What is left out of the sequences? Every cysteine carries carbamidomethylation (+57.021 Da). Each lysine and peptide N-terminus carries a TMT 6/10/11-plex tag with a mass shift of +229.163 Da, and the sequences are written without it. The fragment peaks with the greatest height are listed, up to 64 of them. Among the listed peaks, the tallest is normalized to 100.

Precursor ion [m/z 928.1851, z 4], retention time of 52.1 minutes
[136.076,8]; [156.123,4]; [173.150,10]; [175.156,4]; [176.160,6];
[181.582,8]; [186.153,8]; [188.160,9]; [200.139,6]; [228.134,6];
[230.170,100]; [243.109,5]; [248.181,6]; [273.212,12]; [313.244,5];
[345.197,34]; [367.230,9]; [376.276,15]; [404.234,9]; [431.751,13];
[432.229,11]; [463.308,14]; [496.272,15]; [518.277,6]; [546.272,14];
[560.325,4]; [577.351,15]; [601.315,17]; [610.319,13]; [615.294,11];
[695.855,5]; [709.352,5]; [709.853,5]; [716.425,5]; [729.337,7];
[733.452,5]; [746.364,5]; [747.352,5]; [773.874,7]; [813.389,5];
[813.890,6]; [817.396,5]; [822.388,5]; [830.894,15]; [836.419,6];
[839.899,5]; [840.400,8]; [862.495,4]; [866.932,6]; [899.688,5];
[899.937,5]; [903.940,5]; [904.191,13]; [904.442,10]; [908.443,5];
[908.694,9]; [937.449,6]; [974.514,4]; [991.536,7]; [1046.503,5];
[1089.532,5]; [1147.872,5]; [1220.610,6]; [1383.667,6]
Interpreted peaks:
Imm-Y: 136.076
int(NL-CO): 200.139
int(NL): 228.134
intact tag: 230.170
int(NQ): 243.109
b1: 345.197
y4++: 367.230
y1: 376.276
a2: 404.234
y5++: 431.751
b2: 432.229
y2: 463.308
y6++: 496.272
a3: 518.277
b3: 546.272
y3-NH3: 560.325
y3: 577.351
b7-H2O++: 601.315
b7++: 610.319
b4-H2O: 615.294
b9-H3PO4++: 709.352
b9-H3PO4++ isotope: 709.853
y4-NH3: 716.425
b5-H2O: 729.337
y4: 733.452
b5: 747.352
b10-H3PO4++: 773.874
y11++: 813.389
y11++ isotope: 813.890
b11-H3PO4++: 830.894
y5: 862.495
b13-H3PO4++: 937.449
y6-NH3: 974.514
y6: 991.536
y7-NH3: 1089.532
y8: 1220.610
y9: 1383.667
Candidate peptides: {"DSNSNKDS(ph)EENVNLNQYNDEERNSK": 0.60, "DSNS(ph)NKDSEENVNLNQYNDEERNSK": 0.35}
Protein: Kelch domain-containing protein, putative (PF3D7_1468100, Q8IKF6) | Location: 1894-1918 | Taxon: Plasmodium falciparum | Measured neutral mass: 3708.711 Da

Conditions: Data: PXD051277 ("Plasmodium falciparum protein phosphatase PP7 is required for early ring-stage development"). The sample was prepared from Plasmodium falciparum 3D7. Recorded for this sample: strain: 3D7 DiCre PP7-HA:loxP; material: schizonts (saponin-lysed parasite pellet); medium: RPMI 1640 with Albumax II in human erythrocytes; extract: SMOAC phosphopeptide enrichment, basic reversed-phase fractionation; tmt channels: vehicle (DMSO) vs rapamycin-induced PP7 disruption, 5 each; fraction: fraction 4. Peptides were generated by digestion with trypsin. Spectra from Orbitrap Eclipse, fragmentation method HCD.